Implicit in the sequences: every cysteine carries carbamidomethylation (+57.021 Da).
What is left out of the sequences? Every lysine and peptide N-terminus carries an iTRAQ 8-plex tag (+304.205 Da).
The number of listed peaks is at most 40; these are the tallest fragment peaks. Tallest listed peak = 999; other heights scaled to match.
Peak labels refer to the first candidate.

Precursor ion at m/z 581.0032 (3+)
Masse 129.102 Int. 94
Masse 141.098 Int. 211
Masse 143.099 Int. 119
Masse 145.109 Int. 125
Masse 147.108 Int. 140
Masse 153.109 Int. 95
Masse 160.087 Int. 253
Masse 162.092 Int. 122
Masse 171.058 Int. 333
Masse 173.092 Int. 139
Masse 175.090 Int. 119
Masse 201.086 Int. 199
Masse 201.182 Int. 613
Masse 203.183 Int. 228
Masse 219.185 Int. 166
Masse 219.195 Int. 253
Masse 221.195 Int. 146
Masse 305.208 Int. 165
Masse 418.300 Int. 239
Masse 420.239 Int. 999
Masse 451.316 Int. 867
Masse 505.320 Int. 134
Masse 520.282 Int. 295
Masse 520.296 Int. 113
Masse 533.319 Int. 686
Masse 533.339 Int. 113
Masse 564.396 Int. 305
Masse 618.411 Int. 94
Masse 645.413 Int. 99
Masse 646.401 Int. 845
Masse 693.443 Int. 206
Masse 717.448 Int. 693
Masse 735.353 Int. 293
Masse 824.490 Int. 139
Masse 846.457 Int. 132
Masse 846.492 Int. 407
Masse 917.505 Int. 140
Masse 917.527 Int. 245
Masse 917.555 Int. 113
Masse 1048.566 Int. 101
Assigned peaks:
* 451.316 = y1
* 564.396 = y2
* 693.443 = y3
* 824.490 = y4
* 420.239 = b1
* 533.319 = b2
* 646.401 = b3
* 717.448 = b4
* 846.492 = b5
* 917.527 = b6
* 1048.566 = b7
* 505.320 = a2
* 618.411 = a3
* 173.092 = int(AE-CO)
* 201.086 = int(AE)
Best match: DLIAEAMEIK
Chance of being right: 0.99
Chemical formula: C63[13C]14H133N17[15N]2O23S; Calculated monoisotopic mass: 1739.9953 Da; Precursor mass error: -4.3 ppm; Share of listed intensity explained: 56%; Bonds covered: 9 of 9; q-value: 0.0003; Protein: Serine/threonine-protein kinase 3 (Stk3, Q9JI10); Species: Mus musculus; Stretches of unproven order: none

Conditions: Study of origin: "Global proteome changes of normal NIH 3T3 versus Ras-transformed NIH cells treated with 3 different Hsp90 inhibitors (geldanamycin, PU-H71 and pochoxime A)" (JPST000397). Biological source: Mus musculus. Sample conditions: material: cultured fibroblast cells; time: 24 h treatment; medium: DMEM with 10% fetal bovine serum; mixed in run: normal NIH-3T3 and Ras-transformed NIH-3T3 cells treated with vehicle (DMSO), geldanamycin, PU-H71 or pochoxime A. The digestion used trypsin. The instrument used was TripleTOF 5600.